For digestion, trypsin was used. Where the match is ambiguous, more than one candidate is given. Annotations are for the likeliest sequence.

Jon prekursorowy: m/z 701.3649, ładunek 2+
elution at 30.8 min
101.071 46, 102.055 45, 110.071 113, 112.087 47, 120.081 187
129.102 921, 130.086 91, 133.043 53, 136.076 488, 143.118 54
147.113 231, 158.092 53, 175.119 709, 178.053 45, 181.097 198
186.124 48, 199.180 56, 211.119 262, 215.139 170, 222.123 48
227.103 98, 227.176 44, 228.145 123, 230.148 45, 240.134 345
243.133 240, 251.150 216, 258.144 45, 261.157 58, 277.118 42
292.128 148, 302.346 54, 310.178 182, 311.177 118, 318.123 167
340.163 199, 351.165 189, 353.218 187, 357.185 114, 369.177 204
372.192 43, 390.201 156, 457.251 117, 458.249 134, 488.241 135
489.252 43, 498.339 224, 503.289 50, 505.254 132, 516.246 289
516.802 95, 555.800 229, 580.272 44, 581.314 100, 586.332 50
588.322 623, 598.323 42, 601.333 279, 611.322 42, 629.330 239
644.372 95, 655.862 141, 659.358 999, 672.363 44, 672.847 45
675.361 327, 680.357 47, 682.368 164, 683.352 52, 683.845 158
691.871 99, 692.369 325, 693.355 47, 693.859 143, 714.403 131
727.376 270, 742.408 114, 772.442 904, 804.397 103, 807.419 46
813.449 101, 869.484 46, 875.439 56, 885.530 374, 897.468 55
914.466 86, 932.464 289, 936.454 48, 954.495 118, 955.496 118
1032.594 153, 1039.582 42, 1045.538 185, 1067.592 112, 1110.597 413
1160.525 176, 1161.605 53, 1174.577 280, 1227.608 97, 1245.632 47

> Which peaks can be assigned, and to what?
175.119 y1 +R
505.254 y4 +GLC[+57.0215]
675.361 y6 +GI
804.397 y7 +E
875.439 y8 +A
932.464 y9 +G
1045.538 y10 +L
1174.577 y11 +E
228.145 b2 +AR
357.185 b3 +E
598.323 b6 +LGA
727.376 b7 +E
897.468 b9 +GI
954.495 b10 +G
1067.592 b11 +L
1227.608 b12 +C[+57.0215]
158.092 y1-17
318.123 y2-17
914.466 y9-18
211.119 b2-17
340.163 b3-17
581.314 b6-17
869.484 a9
1039.582 a11
692.369 precursor-18^2
102.055 imm. E
112.087 imm. R-17
133.043 imm. C(cam)
955.496 b10 M+1

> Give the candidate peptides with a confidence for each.
1. ARELGAEGIGLC[+57.0215]R - confident, 99%

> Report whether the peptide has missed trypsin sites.
Missed sites: 1, after R2.